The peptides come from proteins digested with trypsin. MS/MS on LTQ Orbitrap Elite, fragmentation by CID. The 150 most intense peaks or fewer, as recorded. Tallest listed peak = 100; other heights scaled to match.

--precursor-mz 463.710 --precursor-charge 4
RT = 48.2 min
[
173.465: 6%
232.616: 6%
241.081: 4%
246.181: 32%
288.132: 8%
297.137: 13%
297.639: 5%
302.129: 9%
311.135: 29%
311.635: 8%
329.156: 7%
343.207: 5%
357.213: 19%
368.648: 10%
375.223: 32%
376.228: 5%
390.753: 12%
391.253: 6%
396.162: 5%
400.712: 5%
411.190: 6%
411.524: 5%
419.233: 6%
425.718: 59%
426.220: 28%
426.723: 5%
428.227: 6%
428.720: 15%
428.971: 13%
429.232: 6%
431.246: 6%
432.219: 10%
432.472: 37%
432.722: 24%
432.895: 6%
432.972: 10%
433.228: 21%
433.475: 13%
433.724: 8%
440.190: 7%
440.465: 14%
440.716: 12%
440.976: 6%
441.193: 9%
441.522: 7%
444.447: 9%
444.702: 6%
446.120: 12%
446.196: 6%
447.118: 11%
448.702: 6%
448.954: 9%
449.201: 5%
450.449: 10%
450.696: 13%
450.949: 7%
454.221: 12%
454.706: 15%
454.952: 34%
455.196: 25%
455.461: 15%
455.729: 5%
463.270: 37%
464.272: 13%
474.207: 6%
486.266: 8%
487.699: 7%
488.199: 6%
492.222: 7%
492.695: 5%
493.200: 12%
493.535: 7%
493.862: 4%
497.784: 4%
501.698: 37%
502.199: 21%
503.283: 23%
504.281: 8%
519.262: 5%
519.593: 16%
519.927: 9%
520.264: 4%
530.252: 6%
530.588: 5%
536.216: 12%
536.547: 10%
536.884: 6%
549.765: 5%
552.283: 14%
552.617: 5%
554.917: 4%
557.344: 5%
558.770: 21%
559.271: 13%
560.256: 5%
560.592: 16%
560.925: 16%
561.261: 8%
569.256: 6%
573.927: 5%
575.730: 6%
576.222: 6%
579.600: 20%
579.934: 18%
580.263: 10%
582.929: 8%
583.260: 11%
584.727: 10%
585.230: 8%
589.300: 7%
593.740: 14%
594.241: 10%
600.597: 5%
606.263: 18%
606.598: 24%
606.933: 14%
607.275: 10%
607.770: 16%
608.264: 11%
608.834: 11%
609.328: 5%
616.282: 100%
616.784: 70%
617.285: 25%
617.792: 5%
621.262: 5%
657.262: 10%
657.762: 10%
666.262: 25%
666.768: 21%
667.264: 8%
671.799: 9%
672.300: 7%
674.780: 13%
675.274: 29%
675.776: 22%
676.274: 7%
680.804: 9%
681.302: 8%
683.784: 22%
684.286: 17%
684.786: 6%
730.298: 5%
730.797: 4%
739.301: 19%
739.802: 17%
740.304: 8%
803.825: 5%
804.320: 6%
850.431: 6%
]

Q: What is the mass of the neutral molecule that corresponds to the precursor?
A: Neutral mass = 4 × (m/z − 1.00728) = 1850.811 Da.

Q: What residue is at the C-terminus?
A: K, that is, lysine.

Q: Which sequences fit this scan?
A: N[+0.9840]GRYEDEHPSYQEVK
Probability correct: 95%

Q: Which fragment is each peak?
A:
m/z 246.181: y2
m/z 375.223: y3
m/z 503.283: y4
m/z 850.431: y7
m/z 425.718: y7^2
m/z 558.770: y9^2
m/z 616.282: y10^2
m/z 411.190: y10^3
m/z 680.804: y11^2
m/z 560.592: y13^3
m/z 579.600: y14^3
m/z 329.156: b3
m/z 492.222: b4
m/z 621.262: b5
m/z 311.135: b5^2
m/z 368.648: b6^2
m/z 501.698: b8^2
m/z 593.740: b10^2
m/z 396.162: b10^3
m/z 675.274: b11^2
m/z 739.301: b12^2
m/z 493.200: b12^3
m/z 803.825: b13^2
m/z 536.216: b13^3
m/z 357.213: y3-18
m/z 549.765: y9-18^2
m/z 607.770: y10-17^2
m/z 671.799: y11-18^2
m/z 474.207: b4-18
m/z 302.129: b5-18^2
m/z 492.695: b8-18^2
m/z 666.262: b11-18^2
m/z 730.298: b12-18^2
m/z 311.635: b5^2 iso1
m/z 376.228: y3 iso1
m/z 411.524: y10^3 iso1
m/z 426.220: y7^2 iso1
m/z 426.723: y7^2 iso2
m/z 493.535: b12^3 iso1
m/z 502.199: b8^2 iso1
m/z 504.281: y4 iso1
m/z 536.547: b13^3 iso1
m/z 536.884: b13^3 iso2
m/z 559.271: y9^2 iso1
m/z 560.925: y13^3 iso1
m/z 561.261: y13^3 iso2
m/z 579.934: y14^3 iso1
m/z 580.263: y14^3 iso2
m/z 594.241: b10^2 iso1
m/z 616.784: y10^2 iso1
m/z 617.285: y10^2 iso2
m/z 617.792: y10^2 iso3
m/z 666.768: b11-18^2 iso1
m/z 667.264: b11-18^2 iso2
m/z 672.300: y11-18^2 iso1
m/z 675.776: b11^2 iso1
m/z 676.274: b11^2 iso2
m/z 681.302: y11^2 iso1
m/z 730.797: b12-18^2 iso1
m/z 739.802: b12^2 iso1
m/z 740.304: b12^2 iso2
m/z 804.320: b13^2 iso1

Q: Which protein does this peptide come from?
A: Leucine-rich repeat-containing protein 7 (Lrrc7, Q80TE7), residues 1169 to 1183.

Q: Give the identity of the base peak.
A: The peak at m/z 616.282 belongs to y10^2, i.e. the last 10 residues (DEHPSYQEVK), charge 2+.

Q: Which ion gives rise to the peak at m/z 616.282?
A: What appears at m/z 616.282 is y10^2, namely the last 10 residues (DEHPSYQEVK), charge 2+.

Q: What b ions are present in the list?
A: b3, b4, b5, b6, b8, b10, b11, b12 and b13.